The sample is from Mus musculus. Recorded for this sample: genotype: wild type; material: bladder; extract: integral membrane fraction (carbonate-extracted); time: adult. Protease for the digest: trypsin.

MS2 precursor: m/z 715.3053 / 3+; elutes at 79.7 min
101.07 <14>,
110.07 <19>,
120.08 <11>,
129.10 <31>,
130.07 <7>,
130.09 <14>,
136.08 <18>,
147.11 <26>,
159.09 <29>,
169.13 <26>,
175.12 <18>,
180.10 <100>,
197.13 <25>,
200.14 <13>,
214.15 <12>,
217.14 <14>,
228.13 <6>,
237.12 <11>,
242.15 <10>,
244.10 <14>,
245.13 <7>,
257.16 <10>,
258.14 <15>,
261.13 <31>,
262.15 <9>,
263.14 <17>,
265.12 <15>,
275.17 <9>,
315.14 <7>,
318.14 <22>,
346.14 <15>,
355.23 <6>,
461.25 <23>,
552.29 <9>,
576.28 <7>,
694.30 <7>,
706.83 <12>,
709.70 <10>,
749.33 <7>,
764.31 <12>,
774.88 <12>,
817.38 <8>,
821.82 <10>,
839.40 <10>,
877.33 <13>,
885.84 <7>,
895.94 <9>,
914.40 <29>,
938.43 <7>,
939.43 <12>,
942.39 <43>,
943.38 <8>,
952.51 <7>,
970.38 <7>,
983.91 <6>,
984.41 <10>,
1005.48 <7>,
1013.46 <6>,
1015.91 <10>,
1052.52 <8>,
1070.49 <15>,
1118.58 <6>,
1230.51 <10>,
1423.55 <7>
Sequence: LM[+15.9949]LQDHC[+57.0215]C[+57.0215]GVN[-17.0265]GPSDWQK
P(correct): 0.75
Precursor neutral mass: 2142.894 Da
Fragment ions: 101.07 = Q immonium, 110.07 = H immonium, 129.10 = y1-H2O, 130.09 = y1-NH3, 147.11 = y1, 159.09 = W immonium, 197.13 = b2-CH4SO, 257.16 = y2-H2O, 258.14 = y2-NH3, 261.13 = b2, 275.17 = y2, 461.25 = y3, 576.28 = y4, 764.31 = y13(2+), 817.38 = y7, 821.82 = y14(2+), 877.33 = y15-NH3(2+), 885.84 = y15(2+), 914.40 = b7, 942.39 = y16(2+), 983.91 = y17-CH4SO(2+), 984.41 = y17-CH4SO(2+)+i, 1013.46 = y9, 1015.91 = y17(2+), 1070.49 = y10, 1230.51 = b10